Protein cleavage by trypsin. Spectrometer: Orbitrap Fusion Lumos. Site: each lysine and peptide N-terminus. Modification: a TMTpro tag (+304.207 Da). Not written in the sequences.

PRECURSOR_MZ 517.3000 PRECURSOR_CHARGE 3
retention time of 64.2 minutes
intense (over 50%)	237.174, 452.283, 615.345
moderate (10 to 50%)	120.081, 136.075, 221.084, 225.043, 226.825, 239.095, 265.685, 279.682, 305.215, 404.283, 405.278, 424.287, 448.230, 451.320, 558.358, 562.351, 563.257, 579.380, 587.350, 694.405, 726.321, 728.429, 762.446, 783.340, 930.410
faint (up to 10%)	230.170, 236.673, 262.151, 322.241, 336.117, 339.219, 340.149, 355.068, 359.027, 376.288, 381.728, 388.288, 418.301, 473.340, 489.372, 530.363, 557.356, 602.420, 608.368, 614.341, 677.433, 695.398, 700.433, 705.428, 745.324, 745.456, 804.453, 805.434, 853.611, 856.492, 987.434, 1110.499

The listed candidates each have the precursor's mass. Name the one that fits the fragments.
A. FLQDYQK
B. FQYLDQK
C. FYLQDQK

Option C.

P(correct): 0.99
Fragment annotation:
* 120.08 = immonium F
* 136.08 = immonium Y
* 305.22 = intact tag
* 424.29 = a1
* 451.32 = y1
* 452.28 = b1
* 562.35 = y2-NH3
* 579.38 = y2
* 587.35 = a2
* 615.35 = b2
* 694.41 = y3
* 700.43 = a3
* 728.43 = b3
* 804.45 = y4-H2O
* 805.43 = y4-NH3
* 856.49 = b4